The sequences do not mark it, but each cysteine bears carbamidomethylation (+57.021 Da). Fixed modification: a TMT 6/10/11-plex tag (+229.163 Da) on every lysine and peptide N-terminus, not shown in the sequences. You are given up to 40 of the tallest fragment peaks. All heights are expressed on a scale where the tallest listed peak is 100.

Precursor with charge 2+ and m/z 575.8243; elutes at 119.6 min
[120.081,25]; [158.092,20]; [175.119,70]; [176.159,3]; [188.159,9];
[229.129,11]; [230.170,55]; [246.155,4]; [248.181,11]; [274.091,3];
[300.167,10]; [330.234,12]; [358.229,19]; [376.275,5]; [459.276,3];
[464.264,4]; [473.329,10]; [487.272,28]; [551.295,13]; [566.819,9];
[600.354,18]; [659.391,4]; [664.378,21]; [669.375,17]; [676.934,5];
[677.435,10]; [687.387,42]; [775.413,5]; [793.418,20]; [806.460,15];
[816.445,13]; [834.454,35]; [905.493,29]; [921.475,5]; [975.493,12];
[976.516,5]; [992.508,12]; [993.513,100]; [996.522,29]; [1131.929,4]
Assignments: 120.081 [imm(F)] | 158.092 [y1-NH3] | 175.119 [y1] | 229.129 [y2-NH3] | 230.170 [tag ion] | 246.155 [y2] | 300.167 [y3-NH3] | 330.234 [a1] | 358.229 [b1] | 459.276 [a2] | 464.264 [y4] | 487.272 [b2] | 551.295 [y5] | 566.819 [precursor-H2O++] | 600.354 [b3] | 659.391 [a4] | 664.378 [y6] | 669.375 [b4-H2O] | 687.387 [b4] | 775.413 [y7-H2O] | 793.418 [y7] | 806.460 [a5] | 816.445 [b5-H2O] | 834.454 [b5] | 905.493 [b6]
ID: QELSFAAR - near certain
Calculated mass: 1149.6345 Da; Precursor mass error: -0.4 ppm; Backbone bonds with an ion: 7 of 7; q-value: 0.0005; Protein match: Fatty acid synthase (FASN, P49327); Species: Homo sapiens; Precursor neutral mass: 1149.634 Da; Order not fixed by the main ion series: none

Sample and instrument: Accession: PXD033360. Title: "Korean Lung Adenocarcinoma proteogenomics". Biological source: Homo sapiens. The sample: material: lung tissue; clinical group: never-smoker lung adenocarcinoma without EGFR or ALK alteration; extract: tryptic peptides, high-pH reversed-phase fraction, global proteome; fraction: 12. Enzyme used for proteolysis: trypsin. Instrument: Q Exactive, HCD.